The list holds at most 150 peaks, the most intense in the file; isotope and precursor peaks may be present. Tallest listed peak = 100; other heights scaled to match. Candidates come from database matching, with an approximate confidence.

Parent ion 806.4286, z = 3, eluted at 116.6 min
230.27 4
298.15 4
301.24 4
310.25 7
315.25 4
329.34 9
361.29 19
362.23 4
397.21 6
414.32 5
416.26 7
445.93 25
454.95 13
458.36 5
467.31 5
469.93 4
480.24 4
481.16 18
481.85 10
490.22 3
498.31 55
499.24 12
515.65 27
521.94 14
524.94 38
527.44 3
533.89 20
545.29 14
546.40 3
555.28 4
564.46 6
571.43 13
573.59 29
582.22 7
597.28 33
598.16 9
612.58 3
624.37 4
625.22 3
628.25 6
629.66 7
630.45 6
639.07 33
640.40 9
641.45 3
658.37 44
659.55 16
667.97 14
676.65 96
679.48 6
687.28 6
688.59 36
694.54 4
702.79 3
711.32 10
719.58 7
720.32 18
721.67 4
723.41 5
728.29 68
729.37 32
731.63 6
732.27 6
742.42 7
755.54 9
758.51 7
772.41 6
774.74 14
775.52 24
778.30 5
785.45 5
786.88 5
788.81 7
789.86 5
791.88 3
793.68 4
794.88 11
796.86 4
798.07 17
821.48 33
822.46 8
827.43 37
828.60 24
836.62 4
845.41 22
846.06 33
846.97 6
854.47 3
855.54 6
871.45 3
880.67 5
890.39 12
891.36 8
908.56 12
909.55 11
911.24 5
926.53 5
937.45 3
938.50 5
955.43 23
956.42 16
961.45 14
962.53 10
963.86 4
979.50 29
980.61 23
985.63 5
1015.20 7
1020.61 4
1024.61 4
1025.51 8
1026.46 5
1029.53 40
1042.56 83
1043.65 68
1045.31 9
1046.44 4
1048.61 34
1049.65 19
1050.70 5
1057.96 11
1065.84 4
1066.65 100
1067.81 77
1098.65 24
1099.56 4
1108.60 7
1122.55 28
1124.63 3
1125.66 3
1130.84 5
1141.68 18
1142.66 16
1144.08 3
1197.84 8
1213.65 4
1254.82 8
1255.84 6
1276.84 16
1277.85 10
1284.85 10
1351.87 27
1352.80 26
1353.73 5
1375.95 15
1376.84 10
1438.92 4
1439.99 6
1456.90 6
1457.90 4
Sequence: [TMT6plex]-VESIYSASPLVSQVMVHGER [0.99]
Modifications: a TMT 6/10/11-plex tag on the N-terminus
Elemental formula: C103[13C]4H174N27[15N]O33S
Calculated mass: 2416.2623 Da
Error: +0.7 ppm
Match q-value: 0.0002
Order not fixed by the main ion series: G18-E19
Interpreted peaks: 301.24 [a1+], 329.34 [b1+], 361.29 [y3+], 362.23 [y3+ isotope], 454.95 [b6++], 458.36 [b2+], 498.31 [y4+], 499.24 [y4+ isotope], 521.94 [y9++], 545.29 [b3+], 546.40 [b3+ isotope], 571.43 [y10++], 597.28 [y5+], 598.16 [y5+ isotope], 639.07 [b10++], 640.40 [b4-H2O+], 641.45 [b4-H2O+ isotope], 658.37 [b4+], 659.55 [b4+ isotope], 676.65 [y12++], 688.59 [b11++], 720.32 [y13++], 728.29 [y6+], 729.37 [y6+ isotope], 755.54 [y14++], 821.48 [b5+], 822.46 [b5+ isotope], 827.43 [y7+], 828.60 [y7+ isotope], 845.41 [b14++], 908.56 [b6+], 938.50 [y8-NH3+], 955.43 [y8+], 956.42 [y8+ isotope], 961.45 [b7-H2O+], 962.53 [b7-H2O+ isotope], 979.50 [b7+], 1025.51 [y9-NH3+], 1026.46 [y9-NH3+ isotope], 1029.53 [b17++], 1042.56 [y9+], 1043.65 [y9+ isotope], 1045.31 [y19++], 1048.61 [b18-H2O++ or b8-H2O+], 1066.65 [b8+], 1067.81 [b8+ isotope], 1122.55 [b19++], 1141.68 [y10+], 1142.66 [y10+ isotope], 1254.82 [y11+], 1255.84 [y11+ isotope], 1276.84 [b10+], 1277.85 [b10+ isotope], 1351.87 [y12+], 1352.80 [y12+ isotope]

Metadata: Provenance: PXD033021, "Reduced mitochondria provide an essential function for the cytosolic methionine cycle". Taxon: Paratrimastix pyriformis. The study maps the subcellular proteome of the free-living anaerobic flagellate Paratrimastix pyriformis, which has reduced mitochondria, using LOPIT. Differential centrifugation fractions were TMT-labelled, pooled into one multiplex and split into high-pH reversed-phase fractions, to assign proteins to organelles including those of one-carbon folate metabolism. The enzyme used for digestion was trypsin. These are CID spectra acquired on Orbitrap Fusion. Fragment m/z values are accurate only to about 0.5.